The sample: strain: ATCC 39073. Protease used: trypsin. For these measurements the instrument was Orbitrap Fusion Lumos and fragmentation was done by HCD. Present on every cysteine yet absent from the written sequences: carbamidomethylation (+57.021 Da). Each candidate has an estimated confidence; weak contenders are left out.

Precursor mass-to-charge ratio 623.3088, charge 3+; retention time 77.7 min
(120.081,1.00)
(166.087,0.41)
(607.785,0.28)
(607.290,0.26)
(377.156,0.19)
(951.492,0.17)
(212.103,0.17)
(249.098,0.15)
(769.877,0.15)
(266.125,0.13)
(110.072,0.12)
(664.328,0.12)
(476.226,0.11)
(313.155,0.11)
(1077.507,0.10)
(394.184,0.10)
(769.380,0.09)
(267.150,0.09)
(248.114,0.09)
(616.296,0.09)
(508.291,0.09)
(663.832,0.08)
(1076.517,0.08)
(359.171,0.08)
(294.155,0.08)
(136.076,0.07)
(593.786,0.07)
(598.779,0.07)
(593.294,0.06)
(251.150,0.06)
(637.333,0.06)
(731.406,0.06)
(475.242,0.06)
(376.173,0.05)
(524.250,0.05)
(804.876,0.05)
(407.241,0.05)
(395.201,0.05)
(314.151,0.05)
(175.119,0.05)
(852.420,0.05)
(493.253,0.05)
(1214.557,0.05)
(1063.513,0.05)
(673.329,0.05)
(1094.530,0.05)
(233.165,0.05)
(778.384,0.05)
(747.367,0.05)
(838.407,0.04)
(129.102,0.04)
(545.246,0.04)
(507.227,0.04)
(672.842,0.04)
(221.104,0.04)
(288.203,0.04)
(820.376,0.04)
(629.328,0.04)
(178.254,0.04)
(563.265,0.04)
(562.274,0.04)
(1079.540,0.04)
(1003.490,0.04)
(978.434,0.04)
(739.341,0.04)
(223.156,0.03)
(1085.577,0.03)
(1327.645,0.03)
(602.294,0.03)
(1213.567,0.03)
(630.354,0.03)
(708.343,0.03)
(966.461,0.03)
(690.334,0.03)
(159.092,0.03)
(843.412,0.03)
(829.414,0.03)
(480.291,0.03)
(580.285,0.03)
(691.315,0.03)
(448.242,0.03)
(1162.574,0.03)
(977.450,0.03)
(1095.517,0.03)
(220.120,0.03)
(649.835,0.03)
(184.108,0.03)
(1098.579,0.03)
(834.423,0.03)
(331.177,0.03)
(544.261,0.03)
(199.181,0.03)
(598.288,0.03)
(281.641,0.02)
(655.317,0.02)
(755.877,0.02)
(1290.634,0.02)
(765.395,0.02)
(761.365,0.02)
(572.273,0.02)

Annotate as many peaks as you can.
y1 at 166.087, y2 at 313.155, y4 at 524.250, y5 at 637.333, b2 at 266.125, b3 at 394.184, b4 at 493.253, b5 at 580.285, b6 at 708.343, b10 at 1094.530, b11²⁺ at 616.296, b12²⁺ at 672.842, b14²⁺ at 778.384, y4-NH3 at 507.227, y10-NH3²⁺ at 572.273, b2-H2O at 248.114, b2-NH3 at 249.098, b3-H2O at 376.173, b3-NH3 at 377.156, b4-H2O at 475.242, b4-NH3 at 476.226, b5-H2O at 562.274, b5-H2O²⁺ at 281.641, b6-H2O at 690.334, b6-NH3 at 691.315, b9-H2O at 977.450, b9-NH3 at 978.434, b10-H2O at 1076.517, b10-NH3 at 1077.507, b11-H2O at 1213.567, b11-NH3 at 1214.557, b11-H2O²⁺ at 607.290, b11-NH3²⁺ at 607.785, b12-NH3 at 1327.645, b12-H2O²⁺ at 663.832, b12-NH3²⁺ at 664.328, b14-H2O²⁺ at 769.380, b14-NH3²⁺ at 769.877, b15-NH3²⁺ at 843.412, internal-PN-CO at 184.108, internal-PN at 212.103, internal-HI-CO at 223.156, internal-HI at 251.150, internal-GVH at 294.155, internal-PNF at 359.171, internal-TGVH at 395.201, internal-GVHI at 407.241, immonium H at 110.072, immonium F at 120.081

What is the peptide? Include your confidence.
- QHQVSQETGVHIPNFF - 0.99

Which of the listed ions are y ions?
y1, y2, y4 and y5.

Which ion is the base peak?
m/z 120.081 is immonium F: the immonium ion of phenylalanine.

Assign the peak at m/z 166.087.
m/z 166.087 is labelled y1, which refers to the last residue (F), charge 1+.